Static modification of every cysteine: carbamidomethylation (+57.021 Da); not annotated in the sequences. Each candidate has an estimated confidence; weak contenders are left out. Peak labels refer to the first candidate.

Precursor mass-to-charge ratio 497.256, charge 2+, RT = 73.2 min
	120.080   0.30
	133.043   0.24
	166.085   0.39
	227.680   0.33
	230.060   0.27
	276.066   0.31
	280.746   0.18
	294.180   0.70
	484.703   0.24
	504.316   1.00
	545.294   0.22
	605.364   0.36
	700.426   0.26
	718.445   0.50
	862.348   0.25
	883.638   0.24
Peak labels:
- 294.180: y2 +FK
- 504.316: y4 +PI
- 605.364: y5 +T
- 718.445: y6 +L
- 276.066: b2 +CD
- 133.043: a1
- 120.080: imm F
Top candidate: CDLTPIFK - near certain, 99%
Calculated monoisotopic mass: 992.5001 Da
Intensity explained: 59%
Protein: Nuclear pore complex protein Nup50 (NUP50, Q9UKX7)
Residues: 181-188
Species: Homo sapiens

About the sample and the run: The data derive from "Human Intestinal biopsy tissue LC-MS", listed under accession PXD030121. The origin of the sample is Homo sapiens. Sample conditions: material: colon biopsy tissue; clinical group: severe ulcerative colitis; treatment: none (no infliximab history). Digestion was done with trypsin. Peptides were fragmented with HCD and the spectra were recorded on Orbitrap Exploris 480.